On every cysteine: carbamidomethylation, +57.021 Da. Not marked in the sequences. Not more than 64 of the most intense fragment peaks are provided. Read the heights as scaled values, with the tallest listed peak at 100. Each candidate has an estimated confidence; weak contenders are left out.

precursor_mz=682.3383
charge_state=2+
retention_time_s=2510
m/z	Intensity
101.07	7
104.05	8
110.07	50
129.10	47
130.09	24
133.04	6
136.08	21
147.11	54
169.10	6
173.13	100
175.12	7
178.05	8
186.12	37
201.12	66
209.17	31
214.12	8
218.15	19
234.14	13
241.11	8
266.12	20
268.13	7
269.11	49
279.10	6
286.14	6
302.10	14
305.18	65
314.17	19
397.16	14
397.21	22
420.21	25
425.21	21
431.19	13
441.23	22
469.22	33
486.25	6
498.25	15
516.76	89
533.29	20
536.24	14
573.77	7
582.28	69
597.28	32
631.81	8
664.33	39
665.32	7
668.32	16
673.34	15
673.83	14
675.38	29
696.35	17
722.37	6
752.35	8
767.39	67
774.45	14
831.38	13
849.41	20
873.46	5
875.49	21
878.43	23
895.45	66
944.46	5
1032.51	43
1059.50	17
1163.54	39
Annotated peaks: y1 (147.11) | y2 (218.15) | y3 (305.18) | y4 (420.21) | y5 (533.29) | y6 (696.35) | y7 (767.39) | y8 (895.45) | y9 (1032.51) | y9 2+ (516.76) | y10 (1163.54) | y10 2+ (582.28) | y11 2+ (631.81) | b2 (201.12) | b4 (469.22) | b5 (597.28) | b6 (668.32) | b7 (831.38) | b8 (944.46) | b9 (1059.50) | b10 2+ (573.77) | y1-H2O (129.10) | y1-NH3 (130.09) | y8-NH3 (878.43) | a2 (173.13) | a4 (441.23) | prec-H2O 2+ (673.34) | prec-NH3 2+ (673.83) | MH-CO internal (241.11) | HQ internal (266.12) | MH internal (269.11) | MHQ internal (397.16) | imm(Q) (101.07) | imm(M) (104.05) | imm(H) (110.07) | imm(Y) (136.08)
Peptide call: TVMHQAYLDSAK, high, 99%
Modified residues: none
Calculated monoisotopic mass: 1362.6602 Da
Share of listed intensity explained: 74%
Bond coverage: 11 of 11
Taxon: Liquorilactobacillus nagelii
Precursor neutral mass: 1362.662 Da

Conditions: Sample details: organism: Liquorilactobacillus hordei; strain: TMW 1.1822; material: whole culture cells; treatment: none (single culture); time: 10 hour; medium: water kefir medium. Peptides were generated by digestion with trypsin. The spectra come from Q Exactive HF, and fragmentation was by HCD.